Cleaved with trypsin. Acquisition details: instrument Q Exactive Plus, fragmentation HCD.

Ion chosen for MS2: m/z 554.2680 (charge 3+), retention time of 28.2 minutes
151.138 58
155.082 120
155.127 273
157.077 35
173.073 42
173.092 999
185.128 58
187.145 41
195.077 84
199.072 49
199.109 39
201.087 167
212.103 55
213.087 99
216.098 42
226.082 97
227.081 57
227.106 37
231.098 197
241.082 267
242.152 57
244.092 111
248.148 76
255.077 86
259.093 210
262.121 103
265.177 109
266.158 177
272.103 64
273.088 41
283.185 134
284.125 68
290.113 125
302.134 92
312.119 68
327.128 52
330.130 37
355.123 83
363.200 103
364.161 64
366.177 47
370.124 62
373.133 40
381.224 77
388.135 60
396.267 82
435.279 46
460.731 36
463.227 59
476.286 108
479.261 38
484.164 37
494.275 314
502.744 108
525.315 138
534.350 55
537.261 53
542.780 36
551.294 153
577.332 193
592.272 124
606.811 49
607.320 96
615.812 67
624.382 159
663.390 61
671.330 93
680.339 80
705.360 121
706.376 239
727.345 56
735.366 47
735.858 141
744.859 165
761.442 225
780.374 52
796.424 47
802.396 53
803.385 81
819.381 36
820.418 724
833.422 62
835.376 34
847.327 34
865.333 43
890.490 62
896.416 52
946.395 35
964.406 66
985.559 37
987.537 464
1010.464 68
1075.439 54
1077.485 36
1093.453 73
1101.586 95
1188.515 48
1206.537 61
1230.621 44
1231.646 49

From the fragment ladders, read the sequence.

The precursor has m/z 554.2680 and charge 3+, which gives a neutral mass of 1659.782 Da.

y series | from C-terminus | start H2O + H+ (19.018):
y1 155.127: +136.109 = K(+8.01)
y2 283.185: +128.058 = Q
y3 396.267: +113.082 = L/I
y4 525.315: +129.048 = E
y5 624.382: +99.067 = V
y6 761.442: +137.060 = H
y7 890.490: +129.048 = E
y8 987.537: +97.047 = P
y9 1101.586: +114.049 = N
y10 1230.621: +129.035 = E
Last y ion to MH+: 430.17 = a gap, not read here

b series, N-terminal end first, starting from the mass of a proton (1.007):
b2 173.092: +172.085 = possibly A + T
b3 302.134: +129.042 = E

Given the precursor mass, the b ion at 302.134 and the y ion at 1230.621 break bonds that are 129.04 apart: E

These singly charged ions give only part of the sequence: {172.085}EEENPEHVELQK[Label:13C(6)15N(2)]. Leu and Ile weigh the same, so both are written L.

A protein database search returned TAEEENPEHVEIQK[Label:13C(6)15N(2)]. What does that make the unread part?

Gap 172.085 -> TA (172.085)
Its calculated mass is 1659.783 Da, and the precursor gives 1659.782.

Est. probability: 0.99
Peak labels: [(155.082, "b2-H2O"), (155.127, "y1"), (173.092, "b2"), (201.087, "int. AE"), (212.103, "int. NP"), (216.098, "int. EN-CO"), (226.082, "int. EN-H2O"), (231.098, "int. EE-CO"), (241.082, "int. EE-H2O"), (242.152, "int. IQ"), (244.092, "int. EN"), (259.093, "int. EE"), (265.177, "y2-H2O"), (266.158, "y2-NH3"), (283.185, "y2"), (284.125, "b3-H2O"), (302.134, "b3"), (312.119, "int. AEE-H2O"), (330.130, "int. AEE"), (355.123, "int. EEN-H2O"), (364.161, "int. PEH"), (366.177, "int. EHV"), (370.124, "int. EEE-H2O"), (373.133, "int. EEN"), (381.224, "y6++"), (388.135, "int. EEE"), (396.267, "y3"), (463.227, "int. PEHV"), (479.261, "int. HVEI"), (494.275, "y8++"), (525.315, "y4"), (542.780, "y9-NH3++"), (551.294, "y9++"), (592.272, "int. PEHVE"), (606.811, "y10-H2O++"), (615.812, "y10++"), (624.382, "y5"), (671.330, "y11-H2O++"), (680.339, "y11++"), (705.360, "int. PEHVEI"), (735.858, "y12-H2O++"), (744.859, "y12++"), (761.442, "y6"), (780.374, "y13++"), (890.490, "y7"), (987.537, "y8"), (1101.586, "y9"), (1230.621, "y10")]